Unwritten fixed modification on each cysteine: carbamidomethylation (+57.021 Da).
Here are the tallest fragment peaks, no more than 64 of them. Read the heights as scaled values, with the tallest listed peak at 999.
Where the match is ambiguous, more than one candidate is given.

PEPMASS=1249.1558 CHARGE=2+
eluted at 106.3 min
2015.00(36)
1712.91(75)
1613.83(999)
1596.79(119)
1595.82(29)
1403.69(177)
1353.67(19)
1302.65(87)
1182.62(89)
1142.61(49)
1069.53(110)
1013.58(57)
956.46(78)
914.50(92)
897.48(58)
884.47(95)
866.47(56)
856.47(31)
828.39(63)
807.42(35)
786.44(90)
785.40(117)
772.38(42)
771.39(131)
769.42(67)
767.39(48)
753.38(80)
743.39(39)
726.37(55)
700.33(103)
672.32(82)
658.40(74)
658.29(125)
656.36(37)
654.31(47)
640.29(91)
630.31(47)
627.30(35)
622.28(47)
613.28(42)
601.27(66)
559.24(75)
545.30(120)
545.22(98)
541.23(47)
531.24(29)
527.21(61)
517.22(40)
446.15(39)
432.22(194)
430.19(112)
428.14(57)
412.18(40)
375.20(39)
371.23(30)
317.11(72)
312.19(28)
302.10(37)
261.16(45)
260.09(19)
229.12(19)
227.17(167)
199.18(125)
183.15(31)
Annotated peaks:
* 261.16 = y(2)
* 375.20 = y(3)
* 432.22 = y(4)
* 545.30 = y(5)
* 786.44 = y(7)
* 914.50 = y(8)
* 1013.58 = y(9)
* 1142.61 = y(10)
* 1302.65 = y(11)
* 1403.69 = y(12)
* 1613.83 = y(14)
* 807.42 = y(14)++
* 1712.91 = y(15)
* 227.17 = b(2)
* 656.36 = b(7)
* 785.40 = b(8)
* 884.47 = b(9)
* 769.42 = y(7)-NH3
* 897.48 = y(8)-NH3
* 1595.82 = y(14)-H2O
* 1596.79 = y(14)-NH3
* 767.39 = b(8)-H2O
* 866.47 = b(9)-H2O
* 199.18 = a(2)
* 229.12 = int(EV)
* 260.09 = int(SGD)
* 302.10 = int(GDE)
* 312.19 = int(PIT)
* 317.11 = int(GSGD)
* 371.23 = int(IIGS)
* 601.27 = int(PITCE)
* 700.33 = int(PITCEV)
Sequence: LIIGSGDEVPITCEVQQLLGNNK
Confidence in the match: 0.99
Modifications: only the fixed ones
Molecular formula: C107H181N29O37S
Theoretical neutral mass: 2496.2894 Da
Mass error: +3.1 ppm
Intensity explained: 63%
Backbone bonds with an ion: 14 of 22
Protein: ATP synthase subunit beta (atpB, G9FI98)
Protein positions: 35-57
Measured neutral mass: 2496.297 Da
Specificity: one end was not made by the enzyme

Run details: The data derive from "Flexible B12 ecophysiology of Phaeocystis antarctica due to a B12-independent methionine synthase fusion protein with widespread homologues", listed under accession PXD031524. Sample from Phaeocystis antarctica. Digestion of the proteins employed trypsin. What were the spectra measured on? Q Exactive.